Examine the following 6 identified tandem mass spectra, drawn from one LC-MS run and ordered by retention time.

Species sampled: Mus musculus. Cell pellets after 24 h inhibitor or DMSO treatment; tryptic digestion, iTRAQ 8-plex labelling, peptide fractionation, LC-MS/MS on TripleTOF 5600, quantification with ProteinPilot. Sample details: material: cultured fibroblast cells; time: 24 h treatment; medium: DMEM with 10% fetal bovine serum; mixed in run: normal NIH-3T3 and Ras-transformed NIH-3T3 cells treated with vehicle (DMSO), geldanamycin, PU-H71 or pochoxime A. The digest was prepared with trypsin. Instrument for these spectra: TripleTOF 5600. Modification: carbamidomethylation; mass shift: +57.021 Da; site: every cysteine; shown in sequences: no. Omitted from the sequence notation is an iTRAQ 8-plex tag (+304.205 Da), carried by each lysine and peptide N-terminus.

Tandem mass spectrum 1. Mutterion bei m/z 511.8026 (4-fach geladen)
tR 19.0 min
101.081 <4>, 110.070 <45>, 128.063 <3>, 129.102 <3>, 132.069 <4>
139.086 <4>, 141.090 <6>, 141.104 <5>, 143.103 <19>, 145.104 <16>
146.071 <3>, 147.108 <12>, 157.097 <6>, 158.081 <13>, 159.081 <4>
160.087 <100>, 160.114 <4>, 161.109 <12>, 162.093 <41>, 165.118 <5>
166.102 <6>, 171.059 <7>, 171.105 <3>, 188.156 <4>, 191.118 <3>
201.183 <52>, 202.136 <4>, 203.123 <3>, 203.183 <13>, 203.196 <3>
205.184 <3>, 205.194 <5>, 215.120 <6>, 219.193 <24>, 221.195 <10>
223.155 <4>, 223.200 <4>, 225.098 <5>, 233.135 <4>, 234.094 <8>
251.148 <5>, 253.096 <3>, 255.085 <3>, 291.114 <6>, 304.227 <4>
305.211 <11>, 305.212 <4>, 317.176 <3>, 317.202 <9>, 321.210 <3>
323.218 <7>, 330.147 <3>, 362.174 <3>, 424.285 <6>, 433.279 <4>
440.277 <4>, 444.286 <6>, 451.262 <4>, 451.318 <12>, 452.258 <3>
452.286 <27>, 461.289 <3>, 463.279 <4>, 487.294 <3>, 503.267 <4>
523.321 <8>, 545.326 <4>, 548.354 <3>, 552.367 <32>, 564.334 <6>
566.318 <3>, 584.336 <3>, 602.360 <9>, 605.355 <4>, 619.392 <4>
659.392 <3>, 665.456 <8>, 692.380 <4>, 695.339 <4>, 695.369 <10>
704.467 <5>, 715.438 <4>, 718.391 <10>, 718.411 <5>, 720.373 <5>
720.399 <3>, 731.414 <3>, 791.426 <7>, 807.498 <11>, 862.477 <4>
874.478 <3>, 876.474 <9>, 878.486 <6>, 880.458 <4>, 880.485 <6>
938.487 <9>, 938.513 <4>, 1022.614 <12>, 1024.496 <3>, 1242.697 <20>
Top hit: FAGDKDHLTK - 99%
Fragment matches: 451.318 y1+ | 552.367 y2+ | 665.456 y3+ | 452.286 b1+ | 523.321 b2+ | 695.369 b4+ | 564.334 b5++ | 1242.697 b6+ | 424.285 a1+ | 605.355 int GDK | 110.070 Imm-H | 305.212 cleaved tag

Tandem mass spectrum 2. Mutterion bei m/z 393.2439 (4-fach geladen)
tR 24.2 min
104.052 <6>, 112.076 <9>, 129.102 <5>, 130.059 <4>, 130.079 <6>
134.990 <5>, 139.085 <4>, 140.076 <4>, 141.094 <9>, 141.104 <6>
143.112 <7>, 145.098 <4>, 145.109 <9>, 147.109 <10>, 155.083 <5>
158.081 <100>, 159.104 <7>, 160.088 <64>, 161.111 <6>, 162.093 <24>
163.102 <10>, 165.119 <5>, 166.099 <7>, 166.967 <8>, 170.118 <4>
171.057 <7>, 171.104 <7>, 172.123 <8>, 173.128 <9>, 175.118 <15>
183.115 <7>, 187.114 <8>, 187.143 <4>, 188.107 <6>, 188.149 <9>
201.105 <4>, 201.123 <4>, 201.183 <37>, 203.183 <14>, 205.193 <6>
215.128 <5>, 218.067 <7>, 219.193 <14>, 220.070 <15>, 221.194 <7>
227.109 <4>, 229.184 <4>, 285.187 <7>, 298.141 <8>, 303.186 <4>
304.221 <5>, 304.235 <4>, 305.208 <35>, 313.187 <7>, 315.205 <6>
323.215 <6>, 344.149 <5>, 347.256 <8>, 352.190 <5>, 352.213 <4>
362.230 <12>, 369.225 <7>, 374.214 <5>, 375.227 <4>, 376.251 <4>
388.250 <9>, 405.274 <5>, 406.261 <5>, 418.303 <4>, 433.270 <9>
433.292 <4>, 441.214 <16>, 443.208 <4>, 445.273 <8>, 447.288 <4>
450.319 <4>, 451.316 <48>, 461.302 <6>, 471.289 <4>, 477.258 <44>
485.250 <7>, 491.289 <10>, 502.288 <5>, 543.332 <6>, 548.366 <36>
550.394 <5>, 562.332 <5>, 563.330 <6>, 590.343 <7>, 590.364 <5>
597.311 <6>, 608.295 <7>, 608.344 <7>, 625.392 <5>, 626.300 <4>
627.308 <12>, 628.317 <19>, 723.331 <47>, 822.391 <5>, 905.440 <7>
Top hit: TTTIAVEVK - 90%
Fragment matches: 451.316 y1+ | 550.394 y2+ | 406.261 b1+ | 608.344 b3+ | 590.343 b3-H2O+

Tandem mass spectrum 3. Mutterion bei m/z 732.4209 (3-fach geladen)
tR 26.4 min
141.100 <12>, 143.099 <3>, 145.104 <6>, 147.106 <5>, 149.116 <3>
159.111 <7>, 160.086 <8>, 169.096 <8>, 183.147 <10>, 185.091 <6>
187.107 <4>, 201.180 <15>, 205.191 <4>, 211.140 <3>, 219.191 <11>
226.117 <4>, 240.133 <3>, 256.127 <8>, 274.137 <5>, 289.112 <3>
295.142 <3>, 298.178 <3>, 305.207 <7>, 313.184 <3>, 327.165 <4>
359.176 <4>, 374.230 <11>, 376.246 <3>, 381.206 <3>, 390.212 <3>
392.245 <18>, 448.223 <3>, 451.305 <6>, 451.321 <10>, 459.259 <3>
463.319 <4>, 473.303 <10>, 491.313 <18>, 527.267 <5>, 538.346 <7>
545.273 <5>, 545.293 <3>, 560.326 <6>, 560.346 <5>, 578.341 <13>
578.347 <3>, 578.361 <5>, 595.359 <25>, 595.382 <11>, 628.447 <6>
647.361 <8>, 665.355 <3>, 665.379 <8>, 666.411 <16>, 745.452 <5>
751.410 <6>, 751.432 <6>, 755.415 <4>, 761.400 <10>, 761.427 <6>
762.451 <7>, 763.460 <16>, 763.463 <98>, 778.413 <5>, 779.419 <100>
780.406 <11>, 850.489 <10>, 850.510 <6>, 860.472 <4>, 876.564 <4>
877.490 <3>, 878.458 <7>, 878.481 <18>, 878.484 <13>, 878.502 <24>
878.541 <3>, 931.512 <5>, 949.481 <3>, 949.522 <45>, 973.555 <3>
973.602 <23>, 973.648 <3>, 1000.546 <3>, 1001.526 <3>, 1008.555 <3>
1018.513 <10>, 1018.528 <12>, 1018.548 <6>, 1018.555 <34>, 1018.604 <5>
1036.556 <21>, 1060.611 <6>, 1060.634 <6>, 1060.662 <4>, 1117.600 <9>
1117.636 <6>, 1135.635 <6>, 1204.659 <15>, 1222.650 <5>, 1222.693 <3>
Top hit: SVSSNVASVSPIPAGSK - 99%
Fragment matches: 451.321 y1+ | 538.346 y2+ | 595.382 y3+ | 666.411 y4+ | 763.463 y5+ | 973.602 y7+ | 1060.634 y8+ | 392.245 b1+ | 491.313 b2+ | 578.347 b3+ | 665.379 b4+ | 779.419 b5+ | 878.484 b6+ | 949.522 b7+ | 1036.556 b8+ | 1135.635 b9+ | 1222.650 b10+ | 745.452 y5-H2O+ | 473.303 b2-H2O+ | 560.326 b3-H2O+ | 647.361 b4-H2O+ | 761.400 b5-H2O+ | 860.472 b6-H2O+ | 931.512 b7-H2O+ | 1018.548 b8-H2O+ | 1117.600 b9-H2O+ | 1204.659 b10-H2O+ | 463.319 a2+ | 169.096 int PA | 185.091 int SP | 187.107 int VS | 226.117 int PAG | 289.112 int SSN | 298.178 int SPI

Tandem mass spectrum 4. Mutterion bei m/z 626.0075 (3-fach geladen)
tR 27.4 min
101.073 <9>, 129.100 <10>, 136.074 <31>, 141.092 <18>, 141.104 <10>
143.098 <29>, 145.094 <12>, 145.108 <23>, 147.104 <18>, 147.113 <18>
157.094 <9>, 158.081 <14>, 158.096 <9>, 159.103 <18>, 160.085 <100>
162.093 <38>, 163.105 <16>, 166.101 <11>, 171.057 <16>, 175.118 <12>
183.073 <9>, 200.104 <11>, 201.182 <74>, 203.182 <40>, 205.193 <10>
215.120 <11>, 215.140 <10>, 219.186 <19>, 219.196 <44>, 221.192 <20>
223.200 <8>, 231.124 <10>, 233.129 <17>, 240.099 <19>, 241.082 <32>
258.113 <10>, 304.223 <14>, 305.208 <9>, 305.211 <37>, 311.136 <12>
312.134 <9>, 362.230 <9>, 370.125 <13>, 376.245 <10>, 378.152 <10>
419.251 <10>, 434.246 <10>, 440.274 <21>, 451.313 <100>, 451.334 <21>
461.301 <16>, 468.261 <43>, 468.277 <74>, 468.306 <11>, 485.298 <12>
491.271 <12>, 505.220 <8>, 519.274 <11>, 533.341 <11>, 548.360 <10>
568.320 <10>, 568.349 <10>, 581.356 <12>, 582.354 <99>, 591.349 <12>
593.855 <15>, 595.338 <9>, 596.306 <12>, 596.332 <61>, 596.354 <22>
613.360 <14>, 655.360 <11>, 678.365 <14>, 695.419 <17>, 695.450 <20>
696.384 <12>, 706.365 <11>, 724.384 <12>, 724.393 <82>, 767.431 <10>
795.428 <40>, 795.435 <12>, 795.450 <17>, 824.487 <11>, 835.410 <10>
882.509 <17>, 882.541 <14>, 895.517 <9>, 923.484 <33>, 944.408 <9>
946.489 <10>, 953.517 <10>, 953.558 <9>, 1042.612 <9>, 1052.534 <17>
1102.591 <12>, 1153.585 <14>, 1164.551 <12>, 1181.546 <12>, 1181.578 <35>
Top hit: YQQAQEEIMK - 99%
Fragment matches: 451.313 y1+ | 582.354 y2+ | 695.450 y3+ | 824.487 y4+ | 953.517 y5+ | 468.277 b1+ | 596.332 b2+ | 724.393 b3+ | 795.428 b4+ | 923.484 b5+ | 1052.534 b6+ | 1181.578 b7+ | 468.261 y5-H2O++ | 1164.551 b7-NH3+ | 440.274 a1+ | 568.349 a2+ | 696.384 a3+ | 767.431 a4+ | 1153.585 a7+ | 136.074 Imm-Y | 305.211 cleaved tag

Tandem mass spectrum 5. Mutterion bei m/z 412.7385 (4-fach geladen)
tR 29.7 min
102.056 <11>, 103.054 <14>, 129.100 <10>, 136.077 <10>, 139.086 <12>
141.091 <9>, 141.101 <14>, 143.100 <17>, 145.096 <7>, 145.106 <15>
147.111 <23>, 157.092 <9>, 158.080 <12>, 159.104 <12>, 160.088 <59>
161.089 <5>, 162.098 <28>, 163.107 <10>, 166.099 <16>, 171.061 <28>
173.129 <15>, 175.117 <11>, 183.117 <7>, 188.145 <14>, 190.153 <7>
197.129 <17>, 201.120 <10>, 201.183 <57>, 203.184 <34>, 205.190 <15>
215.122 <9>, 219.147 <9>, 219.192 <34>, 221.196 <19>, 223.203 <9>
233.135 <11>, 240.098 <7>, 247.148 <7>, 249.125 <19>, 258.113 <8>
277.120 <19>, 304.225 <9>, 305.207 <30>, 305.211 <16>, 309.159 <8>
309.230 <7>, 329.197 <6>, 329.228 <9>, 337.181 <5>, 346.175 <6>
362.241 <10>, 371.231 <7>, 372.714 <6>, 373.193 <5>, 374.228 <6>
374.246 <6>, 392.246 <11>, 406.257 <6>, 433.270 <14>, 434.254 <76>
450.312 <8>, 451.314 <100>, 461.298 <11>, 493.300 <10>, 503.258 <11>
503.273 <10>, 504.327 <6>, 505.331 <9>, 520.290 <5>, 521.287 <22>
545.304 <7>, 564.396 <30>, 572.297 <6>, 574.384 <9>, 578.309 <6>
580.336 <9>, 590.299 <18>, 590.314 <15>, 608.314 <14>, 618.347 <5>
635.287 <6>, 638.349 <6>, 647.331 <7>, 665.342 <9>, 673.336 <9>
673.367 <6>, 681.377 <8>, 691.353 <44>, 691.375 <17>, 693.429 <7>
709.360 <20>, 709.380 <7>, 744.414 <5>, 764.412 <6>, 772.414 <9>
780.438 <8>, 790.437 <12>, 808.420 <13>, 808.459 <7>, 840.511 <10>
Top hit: ESSTVFELK - 99%
Fragment matches: 451.314 y1+ | 564.396 y2+ | 693.429 y3+ | 840.511 y4+ | 434.254 b1+ | 521.287 b2+ | 608.314 b3+ | 709.360 b4+ | 808.420 b5+ | 461.298 y5-H2O++ | 503.273 b2-H2O+ | 590.314 b3-H2O+ | 691.353 b4-H2O+ | 790.437 b5-H2O+ | 406.257 a1+ | 493.300 a2+ | 580.336 a3+ | 780.438 a5+ | 305.211 cleaved tag

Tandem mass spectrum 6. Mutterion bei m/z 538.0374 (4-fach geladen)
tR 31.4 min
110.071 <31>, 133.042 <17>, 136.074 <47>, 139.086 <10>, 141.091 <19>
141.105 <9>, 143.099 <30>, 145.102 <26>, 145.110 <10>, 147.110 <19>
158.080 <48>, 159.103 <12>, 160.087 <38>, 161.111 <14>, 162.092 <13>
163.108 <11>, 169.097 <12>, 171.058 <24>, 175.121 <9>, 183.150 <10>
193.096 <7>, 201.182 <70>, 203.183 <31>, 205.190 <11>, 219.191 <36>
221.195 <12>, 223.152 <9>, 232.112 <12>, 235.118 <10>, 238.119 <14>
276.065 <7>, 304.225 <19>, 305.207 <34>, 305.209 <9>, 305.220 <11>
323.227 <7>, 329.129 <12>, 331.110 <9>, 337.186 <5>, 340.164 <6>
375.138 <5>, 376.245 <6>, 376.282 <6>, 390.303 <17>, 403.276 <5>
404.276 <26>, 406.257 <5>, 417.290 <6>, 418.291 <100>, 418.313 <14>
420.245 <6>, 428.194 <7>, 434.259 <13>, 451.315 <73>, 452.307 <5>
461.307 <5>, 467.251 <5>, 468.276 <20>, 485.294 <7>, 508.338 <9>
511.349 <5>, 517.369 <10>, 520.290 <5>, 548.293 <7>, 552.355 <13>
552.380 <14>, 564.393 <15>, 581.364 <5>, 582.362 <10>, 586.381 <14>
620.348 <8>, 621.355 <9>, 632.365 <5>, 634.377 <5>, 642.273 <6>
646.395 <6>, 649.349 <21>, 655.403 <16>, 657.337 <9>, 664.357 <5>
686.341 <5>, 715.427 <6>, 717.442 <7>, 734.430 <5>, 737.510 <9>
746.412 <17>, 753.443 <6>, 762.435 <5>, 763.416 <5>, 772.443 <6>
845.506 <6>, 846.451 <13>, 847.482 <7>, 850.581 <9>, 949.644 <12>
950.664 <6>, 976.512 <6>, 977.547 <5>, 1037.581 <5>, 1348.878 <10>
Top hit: LPACVVDCGTGYTK - 90%
Fragment matches: 451.315 y1+ | 715.427 y3+ | 772.443 y4+ | 418.291 b1+ | 586.381 b3+ | 746.412 b4+ | 390.303 a1+ | 133.042 Imm-C(cam) | 136.074 Imm-Y | 305.209 cleaved tag